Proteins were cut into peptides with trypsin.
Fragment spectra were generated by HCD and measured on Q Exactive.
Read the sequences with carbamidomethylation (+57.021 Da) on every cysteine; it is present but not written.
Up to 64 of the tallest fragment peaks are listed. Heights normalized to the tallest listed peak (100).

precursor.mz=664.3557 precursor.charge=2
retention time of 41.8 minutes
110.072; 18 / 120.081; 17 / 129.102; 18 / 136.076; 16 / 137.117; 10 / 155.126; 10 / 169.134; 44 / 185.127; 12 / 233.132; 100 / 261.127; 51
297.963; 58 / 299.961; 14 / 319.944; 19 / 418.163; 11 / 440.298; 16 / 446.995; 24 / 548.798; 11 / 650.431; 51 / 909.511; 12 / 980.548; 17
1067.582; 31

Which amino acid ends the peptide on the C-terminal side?
K = lysine.

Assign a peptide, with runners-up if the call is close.
M(+15.99)LSASGDPISVVK(+8.01)
Confidence in the match: 99%

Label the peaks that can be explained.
{"155.126": "y1", "440.298": "y4", "650.431": "y6", "909.511": "y9", "980.548": "y10", "1067.582": "y11", "261.127": "b2", "137.117": "y1-H2O", "233.132": "a2"}

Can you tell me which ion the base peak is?
The signal at m/z 233.132 is annotated a2: the first 2 residues (ML), charge 1+, minus CO.

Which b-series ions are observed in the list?
b2.